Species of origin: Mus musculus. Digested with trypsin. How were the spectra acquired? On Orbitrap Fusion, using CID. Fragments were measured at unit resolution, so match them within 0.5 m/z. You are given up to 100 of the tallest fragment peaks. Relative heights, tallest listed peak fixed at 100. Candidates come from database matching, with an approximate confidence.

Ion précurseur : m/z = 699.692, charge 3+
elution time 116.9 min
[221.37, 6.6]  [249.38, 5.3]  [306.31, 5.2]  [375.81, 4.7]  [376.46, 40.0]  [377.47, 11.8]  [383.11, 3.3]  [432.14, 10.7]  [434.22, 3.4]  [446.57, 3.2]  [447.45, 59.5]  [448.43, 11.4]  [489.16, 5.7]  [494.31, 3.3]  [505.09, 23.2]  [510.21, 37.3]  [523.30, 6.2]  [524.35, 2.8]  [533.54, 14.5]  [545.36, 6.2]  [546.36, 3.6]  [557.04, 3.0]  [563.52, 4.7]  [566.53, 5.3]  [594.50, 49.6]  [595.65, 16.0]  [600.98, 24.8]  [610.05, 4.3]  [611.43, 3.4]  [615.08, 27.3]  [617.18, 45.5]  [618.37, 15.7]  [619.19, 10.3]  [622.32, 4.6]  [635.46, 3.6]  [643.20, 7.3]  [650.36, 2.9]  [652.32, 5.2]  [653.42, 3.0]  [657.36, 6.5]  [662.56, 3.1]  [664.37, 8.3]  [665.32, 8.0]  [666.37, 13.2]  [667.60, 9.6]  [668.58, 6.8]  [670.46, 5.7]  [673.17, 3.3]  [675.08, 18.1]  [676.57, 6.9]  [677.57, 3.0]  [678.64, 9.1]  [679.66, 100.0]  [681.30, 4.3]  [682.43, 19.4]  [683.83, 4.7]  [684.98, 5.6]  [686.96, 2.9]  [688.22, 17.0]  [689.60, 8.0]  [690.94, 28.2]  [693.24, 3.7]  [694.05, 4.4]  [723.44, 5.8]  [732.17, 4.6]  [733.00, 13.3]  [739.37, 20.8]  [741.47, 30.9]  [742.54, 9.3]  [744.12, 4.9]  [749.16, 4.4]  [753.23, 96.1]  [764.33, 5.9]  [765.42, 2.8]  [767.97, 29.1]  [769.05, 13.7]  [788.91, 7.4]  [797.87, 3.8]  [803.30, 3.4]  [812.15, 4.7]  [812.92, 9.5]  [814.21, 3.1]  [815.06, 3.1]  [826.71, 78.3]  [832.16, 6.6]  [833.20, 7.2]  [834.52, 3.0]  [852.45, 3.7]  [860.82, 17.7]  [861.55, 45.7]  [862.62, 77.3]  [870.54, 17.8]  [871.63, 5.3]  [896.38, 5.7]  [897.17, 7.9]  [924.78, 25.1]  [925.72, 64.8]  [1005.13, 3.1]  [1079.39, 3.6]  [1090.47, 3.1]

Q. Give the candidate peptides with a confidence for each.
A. TFGAGEADC(cam)GLRPLFEK(tmt) (prob. 0.99)

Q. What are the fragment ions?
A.
mz,ion
306.31,b3
376.46,y1
377.47,y1+i
432.14,y5(2+)
434.22,b5
510.21,y6(2+)
545.36,b6-18
617.18,y15(3+)
652.32,y3
675.08,y9(2+)
767.97,y11(2+)
862.62,y5
1079.39,b11

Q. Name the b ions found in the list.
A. b3, b5 and b11.

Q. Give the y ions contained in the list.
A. y1, y3, y5, y6, y9, y11 and y15.

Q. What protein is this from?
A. Prothrombin (F2, P00735, Bos taurus), residues 331 to 347.

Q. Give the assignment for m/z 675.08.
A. That peak, m/z 675.08, is y9(2+): the last 9 residues (CGLRPLFEK), charge 2+.